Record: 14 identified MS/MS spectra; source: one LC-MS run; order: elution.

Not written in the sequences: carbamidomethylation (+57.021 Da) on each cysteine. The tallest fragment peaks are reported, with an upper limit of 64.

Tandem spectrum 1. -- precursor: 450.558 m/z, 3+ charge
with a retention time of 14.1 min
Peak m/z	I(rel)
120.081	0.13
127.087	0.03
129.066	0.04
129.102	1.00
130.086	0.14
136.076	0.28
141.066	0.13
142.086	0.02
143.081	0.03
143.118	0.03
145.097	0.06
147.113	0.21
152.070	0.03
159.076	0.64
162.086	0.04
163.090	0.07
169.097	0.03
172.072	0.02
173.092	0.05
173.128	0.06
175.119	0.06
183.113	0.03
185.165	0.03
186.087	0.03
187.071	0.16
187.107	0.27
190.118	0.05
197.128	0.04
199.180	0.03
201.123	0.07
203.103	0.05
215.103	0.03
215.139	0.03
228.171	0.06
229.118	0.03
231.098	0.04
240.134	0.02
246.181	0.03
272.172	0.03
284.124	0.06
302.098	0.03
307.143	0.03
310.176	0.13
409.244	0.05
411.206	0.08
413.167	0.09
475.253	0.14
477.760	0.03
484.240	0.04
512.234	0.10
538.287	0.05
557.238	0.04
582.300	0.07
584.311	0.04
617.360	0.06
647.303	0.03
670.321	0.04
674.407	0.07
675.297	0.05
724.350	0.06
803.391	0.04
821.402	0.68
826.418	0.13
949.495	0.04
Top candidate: DADVKPGEEVYK (confidence 0.99)
Modified residues: none | Precursor neutral mass: 1348.652 Da
Fragment annotation: y1 = 147.113, y2 = 310.176, y3 = 409.244, y4 = 538.287, y6 = 724.350, y7 = 821.402, y7^2+ = 411.206, y8 = 949.495, y8^2+ = 475.253, y10^2+ = 582.300, b2 = 187.071, b3 = 302.098, y1-H2O = 129.102, y1-NH3 = 130.086, y7-H2O = 803.391, b5-NH3 = 512.234, a2 = 159.076, internal DV-CO = 187.107, internal EV-CO = 201.123, internal DV = 215.103, internal VK = 228.171, internal EV = 229.118, internal PGE = 284.124, internal PGEE = 413.167, internal PGEEVY = 675.297, Imm-Y = 136.076

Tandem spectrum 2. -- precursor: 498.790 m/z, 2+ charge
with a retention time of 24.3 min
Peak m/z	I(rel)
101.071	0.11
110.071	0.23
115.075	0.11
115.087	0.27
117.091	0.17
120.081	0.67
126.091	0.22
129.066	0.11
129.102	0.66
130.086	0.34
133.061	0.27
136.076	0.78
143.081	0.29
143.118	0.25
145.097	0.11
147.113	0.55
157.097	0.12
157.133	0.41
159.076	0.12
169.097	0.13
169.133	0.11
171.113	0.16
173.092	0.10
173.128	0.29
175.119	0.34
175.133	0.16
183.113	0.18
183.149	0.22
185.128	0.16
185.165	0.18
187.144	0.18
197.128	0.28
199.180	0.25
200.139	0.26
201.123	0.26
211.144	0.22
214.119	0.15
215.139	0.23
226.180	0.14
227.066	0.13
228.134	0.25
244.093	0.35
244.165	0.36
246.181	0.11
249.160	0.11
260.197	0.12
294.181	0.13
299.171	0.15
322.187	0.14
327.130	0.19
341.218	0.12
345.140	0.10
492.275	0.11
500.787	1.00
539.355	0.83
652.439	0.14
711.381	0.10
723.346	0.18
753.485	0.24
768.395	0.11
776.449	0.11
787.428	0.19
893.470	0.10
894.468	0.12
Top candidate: DQTLPPVVK (confidence 0.98)
Modified residues: none | Precursor neutral mass: 995.565 Da
Fragment annotation: y1 = 147.113, y2 = 246.181, y5 = 539.355, y6 = 652.439, y7 = 753.485, b2 = 244.093, b3 = 345.140, y1-H2O = 129.102, y1-NH3 = 130.086, b2-NH3 = 227.066, b3-H2O = 327.130, Imm-Q = 101.071

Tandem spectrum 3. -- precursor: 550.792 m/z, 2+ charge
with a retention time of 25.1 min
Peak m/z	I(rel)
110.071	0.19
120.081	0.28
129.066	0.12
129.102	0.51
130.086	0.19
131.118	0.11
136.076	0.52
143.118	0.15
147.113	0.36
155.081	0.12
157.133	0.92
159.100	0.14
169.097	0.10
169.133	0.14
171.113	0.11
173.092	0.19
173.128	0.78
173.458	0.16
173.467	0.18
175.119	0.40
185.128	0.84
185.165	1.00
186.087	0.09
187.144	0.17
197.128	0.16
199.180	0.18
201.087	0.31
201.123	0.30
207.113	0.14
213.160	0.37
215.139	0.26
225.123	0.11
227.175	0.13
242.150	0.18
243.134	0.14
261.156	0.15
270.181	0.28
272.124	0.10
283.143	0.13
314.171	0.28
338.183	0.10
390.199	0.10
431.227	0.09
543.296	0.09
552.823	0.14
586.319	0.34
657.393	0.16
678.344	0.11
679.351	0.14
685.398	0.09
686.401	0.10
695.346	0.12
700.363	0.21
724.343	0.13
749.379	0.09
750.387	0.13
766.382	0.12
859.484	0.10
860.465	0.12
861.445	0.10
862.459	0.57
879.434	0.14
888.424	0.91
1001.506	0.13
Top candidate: VLGMNPVEGGK (confidence 0.99)
Modified residues: none | Precursor neutral mass: 1099.569 Da
Fragment annotation: y1 = 147.113, y3 = 261.156, y4 = 390.199, y6 = 586.319, y7 = 700.363, y9 = 888.424, y10 = 1001.506, b2 = 213.160, b3 = 270.181, y1-H2O = 129.102, y1-NH3 = 130.086, b9-H2O = 879.434, a2 = 185.165

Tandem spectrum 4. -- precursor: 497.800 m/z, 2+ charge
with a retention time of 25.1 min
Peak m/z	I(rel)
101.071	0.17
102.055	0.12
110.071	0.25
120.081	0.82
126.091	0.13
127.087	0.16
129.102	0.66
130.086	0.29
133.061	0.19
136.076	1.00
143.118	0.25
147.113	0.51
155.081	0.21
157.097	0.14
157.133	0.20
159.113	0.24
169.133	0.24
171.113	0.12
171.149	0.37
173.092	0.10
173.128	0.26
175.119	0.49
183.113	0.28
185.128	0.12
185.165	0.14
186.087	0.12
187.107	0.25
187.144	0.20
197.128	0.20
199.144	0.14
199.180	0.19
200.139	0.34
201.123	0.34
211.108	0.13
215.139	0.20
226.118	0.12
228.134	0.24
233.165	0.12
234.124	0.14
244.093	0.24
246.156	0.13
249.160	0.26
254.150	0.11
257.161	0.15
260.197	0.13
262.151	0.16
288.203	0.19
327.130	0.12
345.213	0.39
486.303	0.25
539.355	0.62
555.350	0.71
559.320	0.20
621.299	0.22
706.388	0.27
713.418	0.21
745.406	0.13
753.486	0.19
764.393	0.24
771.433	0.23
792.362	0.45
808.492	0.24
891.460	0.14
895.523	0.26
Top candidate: VSGPVPLPTK (confidence 0.99)
Modified residues: none | Precursor neutral mass: 993.585 Da
Fragment annotation: y1 = 147.113, y3 = 345.213, y5 = 555.350, y8 = 808.492, y9 = 895.523, b2 = 187.107, y1-H2O = 129.102, y1-NH3 = 130.086, b3-H2O = 226.118, a2 = 159.113

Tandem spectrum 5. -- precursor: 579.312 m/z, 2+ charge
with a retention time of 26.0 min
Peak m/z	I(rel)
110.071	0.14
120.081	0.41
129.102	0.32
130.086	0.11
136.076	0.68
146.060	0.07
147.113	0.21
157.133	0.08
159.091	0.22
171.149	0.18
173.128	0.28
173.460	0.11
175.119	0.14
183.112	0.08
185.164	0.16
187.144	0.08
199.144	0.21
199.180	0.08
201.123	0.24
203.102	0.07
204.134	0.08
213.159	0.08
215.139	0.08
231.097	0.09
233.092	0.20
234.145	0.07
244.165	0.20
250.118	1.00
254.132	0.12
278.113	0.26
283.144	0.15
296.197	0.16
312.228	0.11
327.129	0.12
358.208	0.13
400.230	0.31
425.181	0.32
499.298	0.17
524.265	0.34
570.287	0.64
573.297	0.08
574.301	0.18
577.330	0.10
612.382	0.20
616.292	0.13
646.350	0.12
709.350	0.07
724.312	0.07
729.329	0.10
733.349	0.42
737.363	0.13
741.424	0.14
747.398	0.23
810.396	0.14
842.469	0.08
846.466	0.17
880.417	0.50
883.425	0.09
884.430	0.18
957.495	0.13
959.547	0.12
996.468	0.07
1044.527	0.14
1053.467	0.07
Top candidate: ISDTEIVPGAR (confidence 0.99)
Modified residues: none | Precursor neutral mass: 1156.609 Da
Fragment annotation: y1 = 175.119, y4 = 400.230, y5 = 499.298, y6 = 612.382, y7 = 741.424, y8 = 842.469, y9 = 957.495, y10 = 1044.527, b2 = 201.123, b2-H2O = 183.112, a2 = 173.128
Further peaks fit a co-eluting peptide: NYFYPDNPK (2+), giving y1 = 147.113, y2 = 244.165, b2 = 278.113, y3 = 358.208, b3 = 425.181, y5 = 570.287, y6 = 733.349, y7 = 880.417

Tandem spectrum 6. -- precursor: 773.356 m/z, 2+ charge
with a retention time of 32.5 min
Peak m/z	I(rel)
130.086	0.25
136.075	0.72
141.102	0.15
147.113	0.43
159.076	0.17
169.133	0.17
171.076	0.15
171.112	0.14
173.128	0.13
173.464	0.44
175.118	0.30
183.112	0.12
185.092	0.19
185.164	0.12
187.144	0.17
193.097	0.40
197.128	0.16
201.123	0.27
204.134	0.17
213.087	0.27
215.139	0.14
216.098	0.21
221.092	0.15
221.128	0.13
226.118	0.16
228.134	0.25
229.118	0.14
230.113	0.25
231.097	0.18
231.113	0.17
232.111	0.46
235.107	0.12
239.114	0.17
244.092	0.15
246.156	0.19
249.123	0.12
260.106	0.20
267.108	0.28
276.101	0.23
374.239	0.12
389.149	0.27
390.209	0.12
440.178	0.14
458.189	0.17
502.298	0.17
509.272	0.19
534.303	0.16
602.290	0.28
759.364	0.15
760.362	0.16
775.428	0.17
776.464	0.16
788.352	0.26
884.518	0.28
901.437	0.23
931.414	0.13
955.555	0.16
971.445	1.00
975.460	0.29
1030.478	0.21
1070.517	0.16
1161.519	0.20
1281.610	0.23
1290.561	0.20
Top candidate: TGSTEVPDSYGFGTK (confidence 0.90)
Modified residues: none | Precursor neutral mass: 1544.697 Da
Fragment annotation: y1 = 147.113, y5 = 509.272, y7 = 759.364, y9 = 971.445, y10 = 1070.517, b2 = 159.076, y1-NH3 = 130.086, b5-H2O = 458.189, Imm-Y = 136.075

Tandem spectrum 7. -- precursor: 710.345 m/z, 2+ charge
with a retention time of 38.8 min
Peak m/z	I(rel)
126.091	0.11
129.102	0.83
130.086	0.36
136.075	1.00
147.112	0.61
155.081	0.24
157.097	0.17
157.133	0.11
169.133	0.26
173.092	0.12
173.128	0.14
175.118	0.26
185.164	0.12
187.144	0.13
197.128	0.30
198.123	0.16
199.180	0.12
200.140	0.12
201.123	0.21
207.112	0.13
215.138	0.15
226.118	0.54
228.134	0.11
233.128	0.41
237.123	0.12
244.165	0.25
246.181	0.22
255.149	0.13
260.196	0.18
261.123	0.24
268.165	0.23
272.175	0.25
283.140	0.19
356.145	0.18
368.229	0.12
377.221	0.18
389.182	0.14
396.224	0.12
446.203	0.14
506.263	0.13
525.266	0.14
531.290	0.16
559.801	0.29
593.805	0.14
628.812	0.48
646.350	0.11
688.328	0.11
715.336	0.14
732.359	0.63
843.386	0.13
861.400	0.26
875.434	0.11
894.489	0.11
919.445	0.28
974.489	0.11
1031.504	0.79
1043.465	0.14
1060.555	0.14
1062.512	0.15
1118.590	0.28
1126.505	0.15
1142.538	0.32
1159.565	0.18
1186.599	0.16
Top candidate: YPQGIEPEEMVK (confidence 0.99)
Modified residues: none | Precursor neutral mass: 1418.675 Da
Fragment annotation: y1 = 147.112, y2 = 246.181, y3 = 377.221, y4 = 506.263, y6 = 732.359, y7 = 861.400, y8 = 974.489, y9 = 1031.504, y10 = 1159.565, y11^2+ = 628.812, b2 = 261.123, b3 = 389.182, b4 = 446.203, b6 = 688.328, b9 = 1043.465, y1-H2O = 129.102, y1-NH3 = 130.086, y6-NH3 = 715.336, y7-H2O = 843.386, y10-NH3 = 1142.538, a2 = 233.128, internal PQ-CO = 198.123, internal PQ = 226.118, internal PQG = 283.140, internal EPE = 356.145, internal PQGI = 396.224, internal PQGIE = 525.266, Imm-Y = 136.075

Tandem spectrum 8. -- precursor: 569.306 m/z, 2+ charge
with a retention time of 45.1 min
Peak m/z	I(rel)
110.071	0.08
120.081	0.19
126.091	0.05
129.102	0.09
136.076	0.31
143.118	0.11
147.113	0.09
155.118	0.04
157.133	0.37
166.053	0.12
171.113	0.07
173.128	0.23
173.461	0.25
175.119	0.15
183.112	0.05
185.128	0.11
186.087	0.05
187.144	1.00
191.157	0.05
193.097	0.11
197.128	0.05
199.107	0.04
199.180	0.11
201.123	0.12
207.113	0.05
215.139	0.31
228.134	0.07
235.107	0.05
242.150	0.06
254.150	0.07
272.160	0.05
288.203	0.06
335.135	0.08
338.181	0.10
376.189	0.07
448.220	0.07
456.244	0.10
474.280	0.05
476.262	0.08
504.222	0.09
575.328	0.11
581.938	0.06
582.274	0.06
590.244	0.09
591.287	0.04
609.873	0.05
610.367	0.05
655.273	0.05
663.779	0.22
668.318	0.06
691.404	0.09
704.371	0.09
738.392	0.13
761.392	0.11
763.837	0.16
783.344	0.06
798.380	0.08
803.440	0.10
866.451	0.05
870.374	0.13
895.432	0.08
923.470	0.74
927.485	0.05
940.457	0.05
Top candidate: TIGQYTWLR (confidence 0.99)
Modified residues: none | Precursor neutral mass: 1136.597 Da
Fragment annotation: y1 = 175.119, y2 = 288.203, y3 = 474.280, y4 = 575.328, y5 = 738.392, y6 = 866.451, y7 = 923.470, b2 = 215.139, b3 = 272.160, b2-H2O = 197.128, b3-H2O = 254.150, a2 = 187.144, Imm-Y = 136.076

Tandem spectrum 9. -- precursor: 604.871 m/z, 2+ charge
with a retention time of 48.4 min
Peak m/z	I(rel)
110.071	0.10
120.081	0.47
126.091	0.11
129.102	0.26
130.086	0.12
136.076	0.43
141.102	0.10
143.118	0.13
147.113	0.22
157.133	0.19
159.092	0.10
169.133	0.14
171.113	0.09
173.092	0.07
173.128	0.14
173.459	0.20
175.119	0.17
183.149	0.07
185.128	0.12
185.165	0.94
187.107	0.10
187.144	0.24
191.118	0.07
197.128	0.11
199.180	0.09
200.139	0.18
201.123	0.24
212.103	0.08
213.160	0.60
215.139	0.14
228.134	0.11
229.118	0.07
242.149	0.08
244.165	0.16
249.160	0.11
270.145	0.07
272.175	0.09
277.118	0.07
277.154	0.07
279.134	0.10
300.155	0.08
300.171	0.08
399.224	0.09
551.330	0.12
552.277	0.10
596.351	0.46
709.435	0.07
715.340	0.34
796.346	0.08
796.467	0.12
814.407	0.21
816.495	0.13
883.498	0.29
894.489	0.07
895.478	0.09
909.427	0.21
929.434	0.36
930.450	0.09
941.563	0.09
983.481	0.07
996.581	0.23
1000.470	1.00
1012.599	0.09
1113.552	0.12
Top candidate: VLLSSLPGVAPR (confidence 0.99)
Modified residues: none | Precursor neutral mass: 1207.727 Da
Fragment annotation: y1 = 175.119, y2 = 272.175, y6 = 596.351, y7 = 709.435, y8 = 796.467, y9 = 883.498, y10 = 996.581, b2 = 213.160, a2 = 185.165, internal GVA = 228.134

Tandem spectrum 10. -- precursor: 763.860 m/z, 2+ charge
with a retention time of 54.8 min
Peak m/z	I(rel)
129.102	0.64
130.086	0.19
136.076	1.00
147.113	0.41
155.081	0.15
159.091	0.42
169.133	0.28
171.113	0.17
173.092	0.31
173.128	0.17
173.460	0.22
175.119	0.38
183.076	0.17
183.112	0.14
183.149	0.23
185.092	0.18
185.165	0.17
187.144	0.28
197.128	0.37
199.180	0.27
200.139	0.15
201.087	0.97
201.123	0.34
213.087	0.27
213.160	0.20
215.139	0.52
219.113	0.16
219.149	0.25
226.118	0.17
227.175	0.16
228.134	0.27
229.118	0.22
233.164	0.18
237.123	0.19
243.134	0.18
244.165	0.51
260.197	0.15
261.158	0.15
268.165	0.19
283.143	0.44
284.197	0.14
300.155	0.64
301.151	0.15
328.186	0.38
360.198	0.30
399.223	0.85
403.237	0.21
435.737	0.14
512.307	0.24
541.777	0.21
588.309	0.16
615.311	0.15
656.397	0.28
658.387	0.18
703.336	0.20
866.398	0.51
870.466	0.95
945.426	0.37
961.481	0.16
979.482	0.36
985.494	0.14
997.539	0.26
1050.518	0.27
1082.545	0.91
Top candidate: EAEFALYDIDGQR (confidence 0.99)
Modified residues: none | Precursor neutral mass: 1525.705 Da
Fragment annotation: y1 = 175.119, y3 = 360.198, y5 = 588.309, y6 = 703.336, y7 = 866.398, y8 = 979.482, y9 = 1050.518, b2 = 201.087, y8-H2O = 961.481, b2-H2O = 183.076, a2 = 173.092, Imm-Y = 136.076

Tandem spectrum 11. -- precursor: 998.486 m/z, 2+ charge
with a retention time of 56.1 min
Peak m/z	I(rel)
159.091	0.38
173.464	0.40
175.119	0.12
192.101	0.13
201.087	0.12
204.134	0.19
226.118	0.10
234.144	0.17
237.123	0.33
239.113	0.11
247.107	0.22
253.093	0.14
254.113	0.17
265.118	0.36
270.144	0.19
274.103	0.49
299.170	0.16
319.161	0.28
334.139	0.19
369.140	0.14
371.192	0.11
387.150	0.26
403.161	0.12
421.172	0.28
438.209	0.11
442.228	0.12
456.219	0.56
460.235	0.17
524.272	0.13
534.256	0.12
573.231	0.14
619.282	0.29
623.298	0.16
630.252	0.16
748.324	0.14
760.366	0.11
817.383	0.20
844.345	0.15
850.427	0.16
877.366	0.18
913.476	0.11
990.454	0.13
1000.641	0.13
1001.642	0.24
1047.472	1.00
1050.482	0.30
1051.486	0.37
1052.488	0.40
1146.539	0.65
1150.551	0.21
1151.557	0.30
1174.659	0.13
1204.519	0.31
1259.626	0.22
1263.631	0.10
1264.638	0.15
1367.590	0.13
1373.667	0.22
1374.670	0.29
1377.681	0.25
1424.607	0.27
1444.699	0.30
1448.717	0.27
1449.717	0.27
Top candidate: YTSSLANLVGLEEYHDGK (confidence 0.99)
Modified residues: none | Precursor neutral mass: 1994.957 Da
Fragment annotation: y2 = 204.134, y3 = 319.161, y4 = 456.219, y5 = 619.282, y6 = 748.324, y7 = 877.366, y8 = 990.454, y9 = 1047.472, y10 = 1146.539, y11 = 1259.626, y12 = 1373.667, y13 = 1444.699, b2 = 265.118, b6 = 623.298, b8 = 850.427, b13 = 1377.681, y4-H2O = 438.209, b2-H2O = 247.107, b3-H2O = 334.139, b4-H2O = 421.172, b5-H2O = 534.256, a2 = 237.123, internal HD = 253.093, internal LAN = 299.170, y12 M+1 = 1374.670

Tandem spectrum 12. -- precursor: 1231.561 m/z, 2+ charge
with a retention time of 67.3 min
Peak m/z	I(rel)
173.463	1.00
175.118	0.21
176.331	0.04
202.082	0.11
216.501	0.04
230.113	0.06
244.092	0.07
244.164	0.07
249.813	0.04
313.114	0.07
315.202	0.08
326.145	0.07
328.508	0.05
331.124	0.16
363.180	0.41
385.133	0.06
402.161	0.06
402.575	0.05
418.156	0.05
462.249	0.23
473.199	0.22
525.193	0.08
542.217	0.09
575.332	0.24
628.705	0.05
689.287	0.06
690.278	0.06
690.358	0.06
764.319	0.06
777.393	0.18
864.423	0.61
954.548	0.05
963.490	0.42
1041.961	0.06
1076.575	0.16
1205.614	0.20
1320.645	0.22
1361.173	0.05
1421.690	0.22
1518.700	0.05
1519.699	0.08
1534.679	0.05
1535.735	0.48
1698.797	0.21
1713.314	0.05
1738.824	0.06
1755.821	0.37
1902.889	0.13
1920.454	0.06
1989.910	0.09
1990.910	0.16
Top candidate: AASNESFGYNTDEIVSSDIVGMR (confidence 0.99)
Modified residues: none | Precursor neutral mass: 2461.107 Da
Fragment annotation: y1 = 175.118, y3 = 363.180, y4 = 462.249, y5 = 575.332, y6 = 690.358, y7 = 777.393, y8 = 864.423, y9 = 963.490, y10 = 1076.575, y11 = 1205.614, y12 = 1320.645, y13 = 1421.690, y14 = 1535.735, y15 = 1698.797, y16 = 1755.821, y17 = 1902.889, y18 = 1989.910, b3 = 230.113, b5 = 473.199, b8 = 764.319, y14-NH3 = 1518.700, b4-H2O = 326.145, b6-H2O = 542.217, b7-H2O = 689.287, b7-NH3 = 690.278, internal SN = 202.082, internal NE = 244.092, internal SNE-H2O = 313.114, internal SNE = 331.124, internal ASNE = 402.161, internal SNES = 418.156, y14-NH3 M+1 = 1519.699, y18 M+1 = 1990.910

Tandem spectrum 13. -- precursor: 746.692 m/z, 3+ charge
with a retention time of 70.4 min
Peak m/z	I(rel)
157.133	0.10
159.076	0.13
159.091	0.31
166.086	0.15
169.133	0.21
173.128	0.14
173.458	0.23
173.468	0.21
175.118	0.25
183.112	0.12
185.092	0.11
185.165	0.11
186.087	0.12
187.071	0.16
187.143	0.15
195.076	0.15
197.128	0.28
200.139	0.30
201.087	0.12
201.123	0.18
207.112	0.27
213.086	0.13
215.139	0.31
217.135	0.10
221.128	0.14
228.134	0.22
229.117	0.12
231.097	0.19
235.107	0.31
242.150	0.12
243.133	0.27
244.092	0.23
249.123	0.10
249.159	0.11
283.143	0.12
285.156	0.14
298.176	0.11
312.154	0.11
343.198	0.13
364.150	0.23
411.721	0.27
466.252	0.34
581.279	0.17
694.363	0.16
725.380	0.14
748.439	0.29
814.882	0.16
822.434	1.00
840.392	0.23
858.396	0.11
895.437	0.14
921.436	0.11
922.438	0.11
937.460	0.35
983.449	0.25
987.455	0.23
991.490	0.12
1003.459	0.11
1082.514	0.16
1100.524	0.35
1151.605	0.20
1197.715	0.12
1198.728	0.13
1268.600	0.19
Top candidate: INGFTFVETEYDPYTNTVK (confidence 0.90)
Modified residues: none | Precursor neutral mass: 2237.054 Da
Fragment annotation: y6 = 725.380, y7 = 822.434, y7^2+ = 411.721, y8 = 937.460, y9 = 1100.524, b2 = 228.134, b3 = 285.156, y9-H2O = 1082.514, b9-H2O = 991.490, a2 = 200.139

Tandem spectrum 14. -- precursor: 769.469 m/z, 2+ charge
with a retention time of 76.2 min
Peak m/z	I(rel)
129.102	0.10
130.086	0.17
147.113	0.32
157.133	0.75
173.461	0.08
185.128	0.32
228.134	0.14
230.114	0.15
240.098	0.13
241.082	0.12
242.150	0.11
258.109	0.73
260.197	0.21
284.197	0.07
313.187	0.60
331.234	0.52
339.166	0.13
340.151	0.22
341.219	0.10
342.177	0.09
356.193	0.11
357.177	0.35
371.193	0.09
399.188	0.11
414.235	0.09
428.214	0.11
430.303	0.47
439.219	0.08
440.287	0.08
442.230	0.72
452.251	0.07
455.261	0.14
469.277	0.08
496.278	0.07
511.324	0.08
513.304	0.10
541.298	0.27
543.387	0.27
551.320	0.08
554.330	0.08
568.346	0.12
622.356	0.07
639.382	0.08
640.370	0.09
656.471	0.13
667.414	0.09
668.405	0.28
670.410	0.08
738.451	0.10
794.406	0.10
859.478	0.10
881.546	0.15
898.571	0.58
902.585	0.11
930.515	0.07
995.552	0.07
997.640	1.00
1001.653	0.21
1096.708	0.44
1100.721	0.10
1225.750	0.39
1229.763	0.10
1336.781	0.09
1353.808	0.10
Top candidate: AIQEVVQNIIVAIK (confidence 0.99)
Modified residues: none | Precursor neutral mass: 1536.923 Da
Fragment annotation: y1 = 147.113, y2 = 260.197, y3 = 331.234, y4 = 430.303, y5 = 543.387, y6 = 656.471, y8 = 898.571, y9 = 997.640, y10 = 1096.708, y11 = 1225.750, y12 = 1353.808, b2 = 185.128, b3 = 313.187, b4 = 442.230, b5 = 541.298, b6 = 640.370, b9 = 995.552, y1-H2O = 129.102, y1-NH3 = 130.086, y8-NH3 = 881.546, y12-NH3 = 1336.781, y12-H2O^2+ = 668.405, b6-H2O = 622.356, a2 = 157.133, a4 = 414.235, a5 = 513.304, internal VQ = 228.134, internal QE-CO = 230.114, internal QE-H2O = 240.098, internal IQ = 242.150, internal QE = 258.109, internal IVA = 284.197, internal QEV-H2O = 339.166, internal NII = 341.219, internal VQN = 342.177, internal QNI = 356.193, internal QEV = 357.177, internal IQE = 371.193, internal NIIV = 440.287, internal VQNI = 455.261, internal QNII = 469.277

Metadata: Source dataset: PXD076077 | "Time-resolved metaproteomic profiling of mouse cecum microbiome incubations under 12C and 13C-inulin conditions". Protease for the digest: trypsin. These are HCD spectra acquired on Orbitrap Fusion.